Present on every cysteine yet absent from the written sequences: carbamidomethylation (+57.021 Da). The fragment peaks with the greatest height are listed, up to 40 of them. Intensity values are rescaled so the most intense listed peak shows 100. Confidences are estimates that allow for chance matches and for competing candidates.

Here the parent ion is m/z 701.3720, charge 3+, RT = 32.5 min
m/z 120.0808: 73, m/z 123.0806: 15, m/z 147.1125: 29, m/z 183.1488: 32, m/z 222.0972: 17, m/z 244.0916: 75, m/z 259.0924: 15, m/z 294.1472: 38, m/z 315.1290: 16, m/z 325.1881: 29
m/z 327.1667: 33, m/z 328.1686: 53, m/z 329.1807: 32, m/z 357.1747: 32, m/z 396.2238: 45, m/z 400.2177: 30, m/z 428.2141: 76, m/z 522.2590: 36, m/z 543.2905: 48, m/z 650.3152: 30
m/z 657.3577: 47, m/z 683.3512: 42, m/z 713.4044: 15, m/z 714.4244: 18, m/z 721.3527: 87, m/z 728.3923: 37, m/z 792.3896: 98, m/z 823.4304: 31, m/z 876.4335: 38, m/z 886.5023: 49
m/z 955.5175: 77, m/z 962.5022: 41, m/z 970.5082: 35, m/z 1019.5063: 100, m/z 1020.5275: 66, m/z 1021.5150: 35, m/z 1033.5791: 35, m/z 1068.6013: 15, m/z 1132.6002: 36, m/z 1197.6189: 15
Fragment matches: 120.0808 immonium F; 147.1125 y1; 244.0916 b3; 294.1472 y2; 325.1881 int. PIN; 329.1807 a4; 357.1747 b4; 396.2238 int. APIN; 400.2177 a5; 428.2141 b5; 522.2590 y4; 543.2905 int. PINAF; 650.3152 y5; 657.3577 y6-CH4SO; 721.3527 y6; 728.3923 y7-CH4SO; 792.3896 y7; 823.4304 b9; 955.5175 y10-CH4SO; 962.5022 y9; 970.5082 b10; 1019.5063 y10; 1068.6013 y11-CH4SO; 1132.6002 y11; 1197.6189 b13
Top candidate: AGDLAPINAFIGGLAAQEVM(ox)K, confident, 99%
Error: +3.0 ppm
Bonds covered: 14 of 20
Species: Homo sapiens
Observed mass: 2101.094 Da
Residues the ladder does not order: A1-D3, P6-A9, E18-V19

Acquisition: Sample species: Homo sapiens. Recorded for this sample: run type: fraction series; strain: HEK293; material: cells; fraction: 07. Peptides were fragmented with HCD.